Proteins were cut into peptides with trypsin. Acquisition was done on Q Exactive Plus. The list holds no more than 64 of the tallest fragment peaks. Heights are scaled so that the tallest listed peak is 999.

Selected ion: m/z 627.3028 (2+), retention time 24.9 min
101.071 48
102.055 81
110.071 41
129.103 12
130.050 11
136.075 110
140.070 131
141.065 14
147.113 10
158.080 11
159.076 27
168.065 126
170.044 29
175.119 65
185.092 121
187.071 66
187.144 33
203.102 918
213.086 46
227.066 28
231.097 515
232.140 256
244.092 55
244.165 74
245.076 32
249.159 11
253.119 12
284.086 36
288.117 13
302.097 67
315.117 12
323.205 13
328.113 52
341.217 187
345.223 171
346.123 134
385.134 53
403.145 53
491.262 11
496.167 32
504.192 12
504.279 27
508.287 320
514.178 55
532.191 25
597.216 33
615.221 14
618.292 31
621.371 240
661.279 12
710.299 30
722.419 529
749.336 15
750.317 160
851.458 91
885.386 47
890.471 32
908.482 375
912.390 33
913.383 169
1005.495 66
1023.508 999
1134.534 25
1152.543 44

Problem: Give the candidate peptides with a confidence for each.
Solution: TEDGETLYIGR
ID confidence: 99%

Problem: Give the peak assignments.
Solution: y1 175.119 | y2 232.140 | y3 345.223 | y4 508.287 | y5 621.371 | y6 722.419 | y7 851.458 | y8 908.482 | y9 1023.508 | y10 1152.543 | b2 231.097 | b3 346.123 | b4 403.145 | b5 532.191 | y4-17 491.262 | y8-18 890.471 | y9-18 1005.495 | y10-18 1134.534 | b2-18 213.086 | b3-18 328.113 | b4-18 385.134 | b5-18 514.178 | b6-18 615.221 | a2 203.102 | a5 504.192 | precursor-18^2 618.292 | internal GE-28 159.076 | internal GE 187.071 | internal ED-18 227.066 | internal ED 245.076 | internal EDG-18 284.086 | internal GET 288.117 | internal EDG 302.097 | immonium E 102.055 | immonium Y 136.075
Further peaks fit a co-eluting peptide: RDWYEYPPK (2+), giving y1 147.113 | y2 244.165 | y3 341.217 | y4 504.279 | b5 750.317 | b6 913.383